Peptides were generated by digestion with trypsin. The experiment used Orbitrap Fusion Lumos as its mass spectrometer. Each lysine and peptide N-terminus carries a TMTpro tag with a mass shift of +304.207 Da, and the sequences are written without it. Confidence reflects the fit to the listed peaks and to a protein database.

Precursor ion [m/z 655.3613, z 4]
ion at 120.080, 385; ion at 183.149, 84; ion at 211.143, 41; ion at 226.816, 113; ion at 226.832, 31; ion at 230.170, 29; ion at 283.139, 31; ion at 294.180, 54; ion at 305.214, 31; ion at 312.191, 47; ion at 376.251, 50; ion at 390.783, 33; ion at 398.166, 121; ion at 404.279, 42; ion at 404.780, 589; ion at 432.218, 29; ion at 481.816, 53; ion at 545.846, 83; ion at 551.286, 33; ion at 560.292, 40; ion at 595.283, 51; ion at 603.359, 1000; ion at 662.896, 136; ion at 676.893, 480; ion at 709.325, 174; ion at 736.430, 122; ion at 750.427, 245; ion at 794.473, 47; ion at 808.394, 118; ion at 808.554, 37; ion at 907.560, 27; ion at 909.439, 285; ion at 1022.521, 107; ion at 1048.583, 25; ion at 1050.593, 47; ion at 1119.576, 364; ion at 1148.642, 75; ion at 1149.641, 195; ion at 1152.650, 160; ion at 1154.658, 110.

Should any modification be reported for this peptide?
No, there is none to report.

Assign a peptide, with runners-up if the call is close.
AKPGQDFFPLTVNYQER
Confidence: firm, 99%
Not ruled out: nothing close

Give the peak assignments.
120.080 is immonium F | 183.149 is int(PL-CO) | 211.143 is int(PL) | 283.139 is int(PGQ) | 294.180 is int(PLT-H2O) | 305.214 is intact tag | 312.191 is int(PLT) | 376.251 is b1 | 398.166 is int(PGQD) | 404.780 is b2++ | 432.218 is y3 | 481.816 is b4++ | 545.846 is b5++ | 551.286 is y9-H2O++ | 560.292 is y9++ | 595.283 is y4 | 603.359 is b6++ | 676.893 is b7++ | 709.325 is y5 | 750.427 is b8++ | 808.394 is y6 | 808.554 is b2 | 909.439 is y7 | 1022.521 is y8 | 1119.576 is y9

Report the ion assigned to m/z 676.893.
Peak m/z 676.893 -> b7++: the first 7 residues (AKPGQDF), charge 2+.

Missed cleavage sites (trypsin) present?
Count: 0.

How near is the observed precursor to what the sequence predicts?
Theoretical m/z 655.3610; mass error +0.4 ppm.

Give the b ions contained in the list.
b1, b2, b4, b5, b6, b7 and b8.